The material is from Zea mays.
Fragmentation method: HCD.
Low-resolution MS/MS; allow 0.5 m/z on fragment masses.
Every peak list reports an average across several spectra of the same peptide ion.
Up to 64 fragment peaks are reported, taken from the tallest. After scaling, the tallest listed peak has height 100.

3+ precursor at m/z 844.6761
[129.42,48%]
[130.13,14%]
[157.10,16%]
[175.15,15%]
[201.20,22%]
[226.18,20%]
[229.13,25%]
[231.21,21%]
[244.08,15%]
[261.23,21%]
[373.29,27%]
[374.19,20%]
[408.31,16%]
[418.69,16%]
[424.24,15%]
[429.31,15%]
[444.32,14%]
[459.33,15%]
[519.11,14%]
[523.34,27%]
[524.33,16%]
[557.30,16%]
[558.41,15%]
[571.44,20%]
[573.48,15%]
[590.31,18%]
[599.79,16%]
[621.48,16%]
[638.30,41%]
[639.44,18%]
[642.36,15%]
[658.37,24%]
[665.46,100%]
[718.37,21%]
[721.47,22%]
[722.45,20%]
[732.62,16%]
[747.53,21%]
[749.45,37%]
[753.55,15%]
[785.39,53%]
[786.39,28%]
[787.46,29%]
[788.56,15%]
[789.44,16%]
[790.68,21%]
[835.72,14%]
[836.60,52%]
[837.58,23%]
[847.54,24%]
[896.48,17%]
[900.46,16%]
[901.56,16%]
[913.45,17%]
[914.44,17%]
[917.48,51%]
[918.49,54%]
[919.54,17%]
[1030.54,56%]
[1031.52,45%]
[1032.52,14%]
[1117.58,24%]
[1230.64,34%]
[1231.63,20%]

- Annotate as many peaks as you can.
  130.13  y1-NH3
157.10  b3²⁺
226.18  b2
261.23  y2
408.31  y3
459.33  b8²⁺
523.34  y4
557.30  b5
638.30  y5
639.44  y5 iso1
785.39  y6
786.39  y6 iso1
896.48  y7-NH3
900.46  b8-NH3
913.45  y7
917.48  b8
1030.54  b9
1031.52  b9 iso1
1117.58  b10

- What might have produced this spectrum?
  1. KPSEDC[Carbamidomethyl]EALSSDGNEQFDDM[Oxidation]NK - very strong

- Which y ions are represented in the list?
  y2, y3, y4, y5, y6 and y7.

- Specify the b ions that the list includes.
  b2, b3, b5, b8, b9 and b10.

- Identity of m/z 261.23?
  You are looking at y2 at m/z 261.23, which corresponds to the last 2 residues (NK), charge 1+.